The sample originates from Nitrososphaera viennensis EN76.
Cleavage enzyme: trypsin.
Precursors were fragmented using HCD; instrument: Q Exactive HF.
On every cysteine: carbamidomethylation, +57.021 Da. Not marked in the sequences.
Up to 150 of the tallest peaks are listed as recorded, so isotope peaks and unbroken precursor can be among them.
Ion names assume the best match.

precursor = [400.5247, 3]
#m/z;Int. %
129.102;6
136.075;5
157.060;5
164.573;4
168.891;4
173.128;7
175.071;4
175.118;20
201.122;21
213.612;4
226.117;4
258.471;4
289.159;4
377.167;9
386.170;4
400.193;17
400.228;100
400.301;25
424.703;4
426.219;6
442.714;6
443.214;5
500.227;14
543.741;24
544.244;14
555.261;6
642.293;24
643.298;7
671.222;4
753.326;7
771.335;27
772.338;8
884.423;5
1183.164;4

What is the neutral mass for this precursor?
Using (m/z − 1.00728) × 3, the mass is 1198.552 Da.

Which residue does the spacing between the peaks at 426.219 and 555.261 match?
The gap comes to 129.042. The residue that fits is glutamate (E), residue mass 129.043.

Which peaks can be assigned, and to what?
y1+ +R	175.118
y2+ +N	289.159
y3+ +H	426.219
y3++	213.612
y4+ +E	555.261
y5+ +S	642.293
y6+ +E	771.335
y6++	386.170
y7+ +I	884.423
y7++	442.714
y8++ +D	500.227
y9++ +S	543.741
b2+ +IS	201.122
y6-H2O+	753.326
y6-H2O++	377.167
a2+	173.128
y7++ isotope	443.214
y9++ isotope	544.244
y5+ isotope	643.298
y6+ isotope	772.338

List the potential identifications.
ISDIESEHNR, confident